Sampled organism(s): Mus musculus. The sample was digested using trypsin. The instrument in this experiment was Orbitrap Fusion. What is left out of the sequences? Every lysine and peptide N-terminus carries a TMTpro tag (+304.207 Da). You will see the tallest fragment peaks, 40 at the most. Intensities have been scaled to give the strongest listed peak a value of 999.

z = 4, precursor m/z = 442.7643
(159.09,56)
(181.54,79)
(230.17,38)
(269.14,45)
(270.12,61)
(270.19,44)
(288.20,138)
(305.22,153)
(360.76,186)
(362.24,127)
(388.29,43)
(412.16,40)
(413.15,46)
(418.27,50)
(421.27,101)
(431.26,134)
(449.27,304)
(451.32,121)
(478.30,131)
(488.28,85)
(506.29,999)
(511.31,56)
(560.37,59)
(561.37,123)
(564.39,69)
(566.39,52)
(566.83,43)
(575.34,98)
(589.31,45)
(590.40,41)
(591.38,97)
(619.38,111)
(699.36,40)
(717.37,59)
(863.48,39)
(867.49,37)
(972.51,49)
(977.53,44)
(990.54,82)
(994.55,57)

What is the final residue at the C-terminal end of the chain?
Lysine (K)

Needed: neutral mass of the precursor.
It is 1767.028 Da, since (m/z − 1.00728) × 4 gives that value.

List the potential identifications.
GSGIQWDLRK (prob. 99%)

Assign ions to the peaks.
451.32 y1, 360.76 y3^2+, 418.27 y4^2+, 511.31 y5^2+, 575.34 y6^2+, 362.24 b1, 449.27 b2, 506.29 b3, 619.38 b4, 590.40 y2-NH3, 566.83 y6-NH3^2+, 431.26 b2-H2O, 488.28 b3-H2O, 421.27 a2, 478.30 a3, 591.38 a4, 270.19 int(LR), 159.09 W immonium, 305.22 cleaved tag